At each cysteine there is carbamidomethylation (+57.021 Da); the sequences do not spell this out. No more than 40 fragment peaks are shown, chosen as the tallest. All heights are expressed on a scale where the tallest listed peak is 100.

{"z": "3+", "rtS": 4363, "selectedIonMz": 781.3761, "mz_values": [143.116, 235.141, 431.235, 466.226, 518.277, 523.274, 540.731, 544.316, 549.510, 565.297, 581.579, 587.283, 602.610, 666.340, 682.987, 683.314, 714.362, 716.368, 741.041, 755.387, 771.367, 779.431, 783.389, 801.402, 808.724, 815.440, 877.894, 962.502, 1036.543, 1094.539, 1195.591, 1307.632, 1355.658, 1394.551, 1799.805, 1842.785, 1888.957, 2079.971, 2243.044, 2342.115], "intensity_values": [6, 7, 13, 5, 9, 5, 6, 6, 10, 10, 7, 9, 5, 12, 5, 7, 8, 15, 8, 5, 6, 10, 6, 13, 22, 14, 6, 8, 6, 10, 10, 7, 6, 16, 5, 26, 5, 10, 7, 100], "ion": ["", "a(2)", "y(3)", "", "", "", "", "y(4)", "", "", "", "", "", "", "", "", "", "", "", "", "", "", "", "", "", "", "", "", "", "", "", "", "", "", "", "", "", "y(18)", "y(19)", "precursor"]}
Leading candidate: VYINVPQDIMGSVTNEIQQR and a calcium ion in place of two protons (+37.947 Da), position not fixed by the fragments
Est. probability: 40%
Runners-up: none

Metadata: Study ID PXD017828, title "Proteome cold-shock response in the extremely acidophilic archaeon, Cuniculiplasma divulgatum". The sample material stems from Cuniculiplasma divulgatum. Sample conditions: strain: S5 (JCM 30642T); material: cells; medium: modified DSMZ medium 88. Protein cleavage by trypsin.